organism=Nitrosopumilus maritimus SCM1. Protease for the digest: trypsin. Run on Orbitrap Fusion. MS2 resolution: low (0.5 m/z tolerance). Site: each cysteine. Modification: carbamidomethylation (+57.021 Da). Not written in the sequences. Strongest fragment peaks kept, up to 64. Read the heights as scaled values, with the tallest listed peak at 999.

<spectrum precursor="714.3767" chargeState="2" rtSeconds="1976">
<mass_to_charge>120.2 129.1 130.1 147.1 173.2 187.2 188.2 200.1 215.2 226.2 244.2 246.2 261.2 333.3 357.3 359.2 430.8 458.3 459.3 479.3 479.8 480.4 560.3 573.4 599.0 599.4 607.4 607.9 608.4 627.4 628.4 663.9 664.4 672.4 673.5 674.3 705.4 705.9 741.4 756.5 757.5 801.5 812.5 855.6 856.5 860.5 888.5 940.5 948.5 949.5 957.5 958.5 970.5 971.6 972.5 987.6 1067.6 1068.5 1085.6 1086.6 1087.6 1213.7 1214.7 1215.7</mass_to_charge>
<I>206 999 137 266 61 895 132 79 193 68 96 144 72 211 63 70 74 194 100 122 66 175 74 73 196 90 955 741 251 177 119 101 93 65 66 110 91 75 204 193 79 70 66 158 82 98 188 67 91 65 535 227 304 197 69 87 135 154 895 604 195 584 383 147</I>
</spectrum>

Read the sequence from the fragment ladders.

Since the precursor at m/z 714.3767 has charge 2+, its neutral mass is 1426.739 Da.

Starting from water plus a proton (19.018), the y series reads from the C-terminus:
y1 147.1: +128.1 = K/Q
y2 246.2: +99.1 = V
y3 333.3: +87.1 = S
y4 480.4: +147.1 = F
y5 627.4: +147.0 = F
y6 756.5: +129.1 = E
y7 855.6: +99.1 = V
y8 970.5: +114.9 = D
y9 1085.6: +115.1 = D
y10 1213.7: +128.1 = K/Q
Remainder from the last y ion to MH+: 214.0 = a gap that could be D + V, or L/I + T

b-ion series, N-terminus onward, starting at 1.007 (a proton):
b2 215.2: +214.2 = a gap that could be D + V, or L/I + T
b4 458.3: +243.1 = a gap that could be D + K/Q, or E + N, or G + W, or R + S
b5 573.4: +115.1 = D
b6 672.4: +99.0 = V
b7 801.5: +129.1 = E
b8 948.5: +147.0 = F

Result: [214.2 Da](K/Q)DDVEFFSV(K/Q), incomplete where a mass is shown.

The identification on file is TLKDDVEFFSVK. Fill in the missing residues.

TL weighs 214.132, for the gap of 214.2.
Total: 1426.734 Da calculated, 1426.739 Da from the precursor.

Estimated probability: 99%
Labelled peaks:
mz,ion
120.2,immonium F
129.1,y1-H2O
147.1,y1
187.2,a2
215.2,b2
246.2,y2
333.3,y3
458.3,b4
480.4,y4
573.4,b5
607.4,y10++
627.4,y5
663.9,y11++
672.4,b6
705.4,precursor-H2O++
756.5,y6
757.5,y6 isotope
801.5,b7
855.6,y7
856.5,y7 isotope
948.5,b8
949.5,b8 isotope
970.5,y8
971.6,y8 isotope
1067.6,y9-H2O or a9
1068.5,y9-NH3
1085.6,y9
1086.6,y9 isotope
1213.7,y10
1214.7,y10 isotope